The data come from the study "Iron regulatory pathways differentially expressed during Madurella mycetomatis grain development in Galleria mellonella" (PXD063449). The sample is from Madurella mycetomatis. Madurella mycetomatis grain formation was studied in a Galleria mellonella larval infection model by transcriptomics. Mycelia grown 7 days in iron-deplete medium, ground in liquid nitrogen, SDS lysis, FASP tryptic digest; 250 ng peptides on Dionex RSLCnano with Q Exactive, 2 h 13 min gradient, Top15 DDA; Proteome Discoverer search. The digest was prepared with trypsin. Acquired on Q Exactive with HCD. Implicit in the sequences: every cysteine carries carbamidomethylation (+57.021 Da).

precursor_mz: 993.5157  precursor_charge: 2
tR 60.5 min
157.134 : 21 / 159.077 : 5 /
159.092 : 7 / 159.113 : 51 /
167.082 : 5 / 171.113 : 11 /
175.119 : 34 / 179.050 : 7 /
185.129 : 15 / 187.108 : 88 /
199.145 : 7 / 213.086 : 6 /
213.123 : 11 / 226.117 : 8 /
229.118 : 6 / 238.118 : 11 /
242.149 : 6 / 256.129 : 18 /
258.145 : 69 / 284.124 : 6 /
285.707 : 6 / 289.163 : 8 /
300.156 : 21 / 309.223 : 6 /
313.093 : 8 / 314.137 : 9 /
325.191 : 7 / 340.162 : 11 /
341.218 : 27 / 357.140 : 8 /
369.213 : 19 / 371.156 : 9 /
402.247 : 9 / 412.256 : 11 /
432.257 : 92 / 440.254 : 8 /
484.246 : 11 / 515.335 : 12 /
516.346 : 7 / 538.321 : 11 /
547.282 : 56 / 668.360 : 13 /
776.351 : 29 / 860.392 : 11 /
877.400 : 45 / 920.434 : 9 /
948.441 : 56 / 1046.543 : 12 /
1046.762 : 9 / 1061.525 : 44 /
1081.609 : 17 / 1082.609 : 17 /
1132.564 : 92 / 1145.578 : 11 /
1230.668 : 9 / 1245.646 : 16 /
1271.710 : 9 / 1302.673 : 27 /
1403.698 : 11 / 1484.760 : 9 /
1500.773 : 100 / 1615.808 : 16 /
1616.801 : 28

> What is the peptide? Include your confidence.
SVAIDPTGIALATGGDDGTVR [0.90]

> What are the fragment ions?
157.13 AI-CO internal; 159.08 TG internal; 159.11 a2; 171.11 VA internal; 175.12 y1; 185.13 AI internal; 187.11 b2; 213.09 DP internal; 229.12 ID internal; 238.12 PTG-H2O internal; 242.15 GIA internal; 256.13 PTG internal; 258.15 b3; 300.16 AID internal; 314.14 DPT internal; 369.21 PTGI internal; 371.16 DPTG internal; 432.26 y4; 440.25 PTGIA internal; 547.28 y5; 776.35 y8; 877.40 y9; 948.44 y10; 1061.53 y11; 1132.56 y12; 1245.65 y13; 1302.67 y14; 1403.70 y15; 1500.77 y16; 1615.81 y17; 1616.80 y17 M+1

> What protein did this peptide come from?
Ribosome biogenesis protein ERB1 (ERB1, A0A175WGZ1), residues 432 to 452.